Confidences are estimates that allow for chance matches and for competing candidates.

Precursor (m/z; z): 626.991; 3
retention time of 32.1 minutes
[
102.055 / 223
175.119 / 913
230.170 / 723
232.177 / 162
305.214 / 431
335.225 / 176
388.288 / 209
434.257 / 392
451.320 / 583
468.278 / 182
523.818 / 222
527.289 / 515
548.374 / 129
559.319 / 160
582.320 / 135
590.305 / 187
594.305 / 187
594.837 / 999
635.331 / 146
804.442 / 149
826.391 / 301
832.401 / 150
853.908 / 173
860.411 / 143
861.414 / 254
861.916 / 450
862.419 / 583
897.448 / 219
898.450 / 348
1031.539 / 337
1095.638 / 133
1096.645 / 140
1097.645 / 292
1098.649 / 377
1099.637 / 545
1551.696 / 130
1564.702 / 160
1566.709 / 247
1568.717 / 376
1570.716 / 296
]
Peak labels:
ion	m/z
y1	175.12
y4++	434.26
y6++	527.29
b1	468.28
b2	582.32
b4	826.39
imm. E	102.06
cleaved tag	305.21
Leading candidate: [+304.2071]-YNEDGEEMK[+304.2071]R (almost certain)
Modifications: a TMTpro tag on the N-terminus and a TMTpro tag on K9
Explained intensity: 25%
Bonds covered: 5 of 9
Measured neutral mass: 1877.951 Da
Residues whose order the peaks leave open: E3-D4, G5-E6, E7-K9

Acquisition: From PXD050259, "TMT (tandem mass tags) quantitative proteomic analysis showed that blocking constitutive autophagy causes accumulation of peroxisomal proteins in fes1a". This sample is of Arabidopsis thaliana origin. Sample details: material: seedlings; medium: MS solid medium. The digest was prepared with trypsin. Fragmentation by HCD; spectra measured on Q Exactive HF.